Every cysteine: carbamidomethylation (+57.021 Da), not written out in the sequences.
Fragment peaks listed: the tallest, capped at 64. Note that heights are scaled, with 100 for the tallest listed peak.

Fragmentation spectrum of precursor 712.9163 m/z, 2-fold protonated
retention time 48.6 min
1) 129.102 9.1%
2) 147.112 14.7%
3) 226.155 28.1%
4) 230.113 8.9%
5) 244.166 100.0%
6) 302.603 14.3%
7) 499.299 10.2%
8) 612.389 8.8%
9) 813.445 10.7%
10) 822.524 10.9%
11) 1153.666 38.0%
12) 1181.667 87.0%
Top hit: SAAIRIPITGSNPK (confidence 0.90)
Order taken from the database: S1-A3, I4-R5, P7-I8, T9-N12
Assignments: y2 244.166, b12 1181.667, a12 1153.666, y2-H2O 226.155, y1 147.112, b8 822.524, y8 813.445, b5 499.299, y1-H2O 129.102, b3 230.113, b6 612.389

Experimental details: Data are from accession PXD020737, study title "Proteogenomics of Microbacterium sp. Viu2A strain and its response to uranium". The sample was sourced from Microbacterium sp. Proteins separated briefly by SDS-PAGE, excised as polyacrylamide bands, trypsin-digested; peptides analysed by nanoLC-MS/MS on a Q Exactive HF with a 180-min gradient. The sample: strain: Viu2A. The proteins underwent trypsin digestion. For these measurements the instrument was Q Exactive HF.